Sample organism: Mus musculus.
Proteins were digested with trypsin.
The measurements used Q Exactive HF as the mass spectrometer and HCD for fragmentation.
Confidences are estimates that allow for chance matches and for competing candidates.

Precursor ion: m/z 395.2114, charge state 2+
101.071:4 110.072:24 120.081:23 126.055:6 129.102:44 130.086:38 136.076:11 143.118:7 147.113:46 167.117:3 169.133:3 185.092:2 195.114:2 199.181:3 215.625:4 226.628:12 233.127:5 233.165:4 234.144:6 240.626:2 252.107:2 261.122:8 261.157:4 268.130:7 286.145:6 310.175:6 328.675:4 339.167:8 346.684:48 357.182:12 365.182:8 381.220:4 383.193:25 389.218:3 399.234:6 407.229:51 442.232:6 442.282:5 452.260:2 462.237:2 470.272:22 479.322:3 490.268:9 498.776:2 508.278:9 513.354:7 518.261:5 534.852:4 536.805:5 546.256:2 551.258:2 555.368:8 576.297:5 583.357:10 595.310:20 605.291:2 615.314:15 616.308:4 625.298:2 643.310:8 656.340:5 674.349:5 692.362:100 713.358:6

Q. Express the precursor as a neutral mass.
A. Multiplying (m/z − 1.00728) by 2 gives a neutral mass of 788.408 Da.

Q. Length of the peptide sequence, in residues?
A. Number of residues: 7.

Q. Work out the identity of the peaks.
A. [(147.11, "y1 +K"), (310.18, "y2 +Y"), (407.23, "y3 +P"), (508.28, "y4 +T"), (595.31, "y5 +S"), (692.36, "y6 +P"), (346.68, "y6++"), (195.11, "b2 +PP"), (383.19, "b4 +ST"), (643.31, "b6 +PY"), (129.10, "y1-H2O"), (130.09, "y1-NH3"), (389.22, "y3-H2O"), (490.27, "y4-H2O"), (674.35, "y6-H2O"), (365.18, "b4-H2O"), (462.24, "b5-H2O"), (625.30, "b6-H2O"), (167.12, "a2"), (615.31, "a6"), (185.09, "internal PS"), (233.13, "internal PY-CO"), (261.12, "internal PY"), (546.26, "internal PSTPY"), (136.08, "imm Y")]

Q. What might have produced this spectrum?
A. PPSTPYK (near certain, 99%)

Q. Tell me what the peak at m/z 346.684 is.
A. The ion y6++ gives the peak at m/z 346.684; it corresponds to the last 6 residues (PSTPYK), charge 2+.

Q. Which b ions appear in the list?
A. b2, b4 and b6.